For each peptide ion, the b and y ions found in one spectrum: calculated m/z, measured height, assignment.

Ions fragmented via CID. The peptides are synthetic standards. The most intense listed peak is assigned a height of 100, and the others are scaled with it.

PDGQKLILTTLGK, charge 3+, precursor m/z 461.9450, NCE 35
[147.1128, 5] <y1>
[159.1128, 2] <y3++>
[204.1343, 8] <y2>
[213.0870, 12] <b2>
[260.1605, 4] <y5++>
[263.6346, 3] <b5++>
[270.1085, 4] <b3>
[317.2183, 13] <y3>
[320.1767, 27] <b6++>
[373.2445, 7] <y7++>
[376.7187, 73] <b7++>
[398.1670, 30] <b4>
[418.2660, 32] <y4>
[429.7866, 17] <y8++>
[433.2607, 44] <b8++>
[483.7846, 15] <b9++>
[493.8340, 6] <y9++>
[519.3137, 74] <y5>
[526.2620, 36] <b5>
[534.3084, 8] <b10++>
[557.8633, 17] <y10++>
[586.3741, 85] <y11++>
[590.8505, 10] <b11++>
[619.3611, 6] <b12++>
[632.3978, 100] <y6>
[639.3461, 29] <b6>
[643.8876, 58] <y12++>
[745.4818, 41] <y7>
[752.4301, 16] <b7>
[858.5659, 6] <y8>

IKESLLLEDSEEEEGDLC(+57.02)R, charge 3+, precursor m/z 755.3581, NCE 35
[335.1496, 17] <y2>
[371.2289, 2] <b3>
[375.1660, 1] <y6++>
[399.2602, 1] <b7++>
[439.6873, 2] <y7++>
[448.2337, 26] <y3>
[458.2609, 5] <b4>
[463.7815, 2] <b8++>
[504.2086, 3] <y8++>
[521.2950, 3] <b9++>
[563.2606, 23] <y4>
[564.8110, 10] <b10++>
[568.7299, 3] <y9++>
[571.3450, 24] <b5>
[612.2458, 6] <y10++>
[620.2820, 100] <y5>
[629.3323, 6] <b11++>
[669.7593, 14] <y11++>
[684.4291, 46] <b6>
[693.8536, 19] <b12++>
[734.2806, 32] <y12++>
[749.3246, 37] <y6>
[790.8227, 39] <y13++>
[797.5131, 37] <b7>
[822.8962, 21] <b14++>
[847.3647, 19] <y14++>
[851.4069, 9] <b15++>
[878.3672, 42] <y7>
[903.9067, 5] <y15++>
[908.9203, 23] <b16++>
[926.5557, 20] <b8>
[947.4227, 2] <y16++>
[965.4624, 8] <b17++>
[1007.4099, 25] <y8>
[1011.9440, 6] <y17++>
[1041.5826, 10] <b9>
[1045.4778, 4] <b18++>
[1075.9916, 4] <y18++>
[1128.6146, 4] <b10>
[1136.4524, 5] <y9>
[1223.4845, 5] <y10>
[1257.6572, 9] <b11>
[1338.5115, 7] <y11>
[1386.6998, 5] <b12>
[1467.5540, 2] <y12>
[1515.7424, 1] <b13>

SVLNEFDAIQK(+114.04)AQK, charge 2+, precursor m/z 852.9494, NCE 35
[275.1714, 6] <y2>
[300.1918, 3] <b3>
[346.2085, 20] <y3>
[414.2347, 4] <b4>
[508.2802, 7] <y8++>
[543.2773, 21] <b5>
[581.8144, 5] <y9++>
[588.3464, 52] <y4>
[646.3357, 7] <y10++>
[680.3488, 2] <b11++>
[690.3457, 12] <b6>
[703.3572, 51] <y11++>
[716.4050, 90] <y5>
[759.8992, 100] <y12++>
[779.8966, 5] <b13++>
[805.3727, 17] <b7>
[809.4334, 19] <y13++>
[829.4890, 47] <y6>
[876.4098, 10] <b8>
[900.5261, 67] <y7>
[989.4938, 19] <b9>
[1015.5531, 78] <y8>
[1117.5524, 12] <b10>
[1162.6215, 76] <y9>
[1291.6641, 22] <y10>
[1359.6903, 18] <b11>
[1405.7070, 18] <y11>
[1430.7274, 14] <b12>
[1518.7911, 3] <y12>
[1558.7860, 11] <b13>

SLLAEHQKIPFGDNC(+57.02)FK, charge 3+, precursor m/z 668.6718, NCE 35
[201.1234, 2] <b2>
[314.2074, 6] <b3>
[385.2445, 3] <b4>
[454.2119, 13] <y3>
[492.7158, 91] <y8++>
[510.7955, 50] <b9++>
[514.2871, 2] <b5>
[549.2579, 11] <y9++>
[559.3218, 5] <b10++>
[568.2548, 8] <y4>
[613.3054, 2] <y10++>
[632.8561, 7] <b11++>
[651.3461, 13] <b6>
[683.2817, 2] <y5>
[718.8802, 6] <b13++>
[740.3032, 17] <y6>
[745.8641, 13] <y12++>
[779.4046, 6] <b7>
[810.3854, 9] <y13++>
[845.9039, 20] <y14++>
[855.9171, 3] <b15++>
[887.3716, 14] <y7>
[902.4460, 27] <y15++>
[907.4996, 18] <b8>
[929.4512, 3] <b16++>
[984.4244, 100] <y8>
[1020.5837, 27] <b9>
[1097.5084, 3] <y9>

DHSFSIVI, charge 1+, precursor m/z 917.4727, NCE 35
[340.1252, 2] <b3>
[487.1936, 5] <b4>
[574.2256, 6] <b5>
[665.3868, 2] <y6>
[687.3097, 44] <b6>
[786.3781, 100] <b7>
[802.4457, 3] <y7>

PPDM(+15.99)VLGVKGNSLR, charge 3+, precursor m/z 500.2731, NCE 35
[175.1190, 6] <y1>
[310.1397, 6] <b3>
[337.7008, 20] <y6++>
[375.2350, 3] <y3>
[387.2350, 6] <y7++>
[415.7458, 9] <y8++>
[457.1751, 3] <b4>
[472.2878, 9] <y9++>
[489.2780, 11] <y4>
[546.2994, 91] <y5>
[556.2436, 9] <b5>
[595.3397, 14] <y11++>
[652.8532, 14] <y12++>
[662.8501, 6] <b13++>
[669.3276, 31] <b6>
[674.3944, 20] <y6>
[701.3796, 100] <y13++>
[726.3491, 14] <b7>
[825.4175, 37] <b8>
[830.4843, 6] <y8>

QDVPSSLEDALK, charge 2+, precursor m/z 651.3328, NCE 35
[244.0928, 10] <b2>
[343.1612, 33] <b3>
[446.2609, 5] <y4>
[480.2558, 97] <y9++>
[529.7900, 8] <y10++>
[575.3035, 10] <y5>
[688.3876, 10] <y6>
[775.4196, 10] <y7>
[862.4517, 10] <y8>
[959.5044, 100] <y9>
[1058.5729, 13] <y10>
[1155.5529, 3] <b11>

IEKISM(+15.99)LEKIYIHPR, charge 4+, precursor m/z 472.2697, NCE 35
[175.1190, 3] <y1>
[205.1190, 2] <y3++>
[242.6601, 2] <b4++>
[243.1339, 7] <b2>
[272.1717, 15] <y2>
[309.5239, 1] <y7+++>
[343.1927, 2] <y5++>
[371.2289, 2] <b3>
[390.2328, 2] <y9+++>
[399.7347, 6] <y6++>
[401.2336, 2] <b10+++>
[409.2306, 11] <y3>
[416.2359, 8] <b7++>
[455.5880, 4] <b11+++>
[463.7822, 9] <y7++>
[480.7572, 2] <b8++>
[484.3130, 5] <b4>
[505.9499, 16] <y12+++>
[522.3147, 11] <y4>
[528.3035, 5] <y8++>
[538.9690, 7] <b13+++>
[544.8046, 2] <b9++>
[548.6483, 100] <y13+++>
[571.3450, 2] <b5>
[584.8455, 3] <y9++>
[591.6624, 26] <y14+++>
[601.3467, 2] <b10++>
[658.3632, 3] <y10++>
[682.8784, 6] <b11++>
[685.3780, 9] <y5>
[701.8792, 12] <y11++>
[718.3804, 3] <b6>
[739.4203, 5] <b12++>
[758.4213, 11] <y12++>
[798.4621, 3] <y6>
[831.4645, 1] <b7>